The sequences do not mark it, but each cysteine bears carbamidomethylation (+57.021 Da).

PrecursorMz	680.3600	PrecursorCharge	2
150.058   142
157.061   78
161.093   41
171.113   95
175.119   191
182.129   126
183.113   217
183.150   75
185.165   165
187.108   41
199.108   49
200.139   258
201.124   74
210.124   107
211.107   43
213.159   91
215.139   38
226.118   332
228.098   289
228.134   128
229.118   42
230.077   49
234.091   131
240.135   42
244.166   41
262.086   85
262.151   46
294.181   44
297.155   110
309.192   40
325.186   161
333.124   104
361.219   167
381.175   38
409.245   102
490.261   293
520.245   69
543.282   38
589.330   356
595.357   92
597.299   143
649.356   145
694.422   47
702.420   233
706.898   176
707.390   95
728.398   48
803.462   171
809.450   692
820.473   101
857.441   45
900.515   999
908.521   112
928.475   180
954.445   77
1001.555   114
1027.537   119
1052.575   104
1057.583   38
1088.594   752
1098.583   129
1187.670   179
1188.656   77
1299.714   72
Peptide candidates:
1) (carb)-Q(deam)VSTPTLVEVSR, 0.99
Mass error: +0.9 ppm | Bonds covered: 11 of 11 | Protein's organism: Homo sapiens | Measured neutral mass: 1358.705 Da | Residues whose order the peaks leave open: none
Fragment assignments:
175.12	y1
262.15	y2
361.22	y3
490.26	y4
589.33	y5
702.42	y6
803.46	y7
900.52	y8
1001.56	y9
1088.59	y10
1187.67	y11

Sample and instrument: The sample analysed here came from Homo sapiens. Sample conditions: material: monocyte culture supernatant (secretome); method: SDS-PAGE in-gel digest, nanoLC-MS/MS Q Exactive HCD, label-free. Ions fragmented via HCD.